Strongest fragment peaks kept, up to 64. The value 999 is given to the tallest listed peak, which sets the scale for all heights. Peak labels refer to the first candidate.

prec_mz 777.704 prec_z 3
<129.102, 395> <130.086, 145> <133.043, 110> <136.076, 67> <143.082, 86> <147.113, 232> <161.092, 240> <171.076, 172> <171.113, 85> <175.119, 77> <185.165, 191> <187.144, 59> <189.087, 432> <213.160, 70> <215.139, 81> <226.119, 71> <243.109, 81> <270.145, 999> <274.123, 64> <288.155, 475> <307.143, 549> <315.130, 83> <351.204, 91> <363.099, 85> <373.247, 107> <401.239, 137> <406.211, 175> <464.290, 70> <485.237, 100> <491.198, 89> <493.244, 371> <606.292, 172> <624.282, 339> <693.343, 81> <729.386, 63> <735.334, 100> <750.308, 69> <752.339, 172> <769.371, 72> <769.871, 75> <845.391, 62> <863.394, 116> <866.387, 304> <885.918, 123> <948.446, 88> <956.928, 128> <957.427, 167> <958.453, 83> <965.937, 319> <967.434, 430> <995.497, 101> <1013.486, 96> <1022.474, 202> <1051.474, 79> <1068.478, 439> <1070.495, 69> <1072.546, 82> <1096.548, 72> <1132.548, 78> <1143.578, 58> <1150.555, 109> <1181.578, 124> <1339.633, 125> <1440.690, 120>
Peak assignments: 129.102 y1-H2O | 130.086 y1-NH3 | 133.043 immonium C(cam) | 147.113 y1 | 161.092 a2 | 171.076 b2-H2O | 185.165 int. VI-CO | 187.144 int. TL-CO | 189.087 b2 | 213.160 int. VI | 215.139 int. TL | 243.109 int. NQ | 270.145 b3-H2O | 274.123 int. IC[Carbamidomethyl] | 288.155 b3 | 307.143 y2 | 363.099 int. C[Carbamidomethyl]SD | 373.247 a4 | 401.239 b4 | 406.211 y3 | 493.244 y4 | 624.282 y5 | 752.339 y6 | 866.387 y7 | 885.918 y16^2+ | 956.928 y17-H2O^2+ | 957.427 y17-NH3^2+ | 965.937 y17^2+ | 967.434 y8 | 1022.474 y18^2+ | 1068.478 y9 | 1339.633 y12 | 1440.690 y13
Peptide candidates:
1. TSVIC[Carbamidomethyl]SDKTGTLTTNQMSVC[Carbamidomethyl]K [0.99]
Mods: carbamidomethylation on C5 and carbamidomethylation on C20 | Matched intensity: 75% | Cleavages seen: 15 of 20 | Protein: Sarcoplasmic/endoplasmic reticulum calcium ATPase 1 (Atp2a1, Q8R429) | Measured neutral mass: 2330.090 Da | Specificity: one end was not made by the enzyme | Order not shown by the fragments: T1-S2, S6-K8, G10-L12

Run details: The sample under study is from Mus musculus. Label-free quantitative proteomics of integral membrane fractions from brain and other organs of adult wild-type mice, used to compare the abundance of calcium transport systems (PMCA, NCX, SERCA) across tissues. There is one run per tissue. Conditions of this sample: genotype: wild type; material: skeletal muscle; extract: integral membrane fraction (carbonate-extracted); time: adult. Cleaved with trypsin.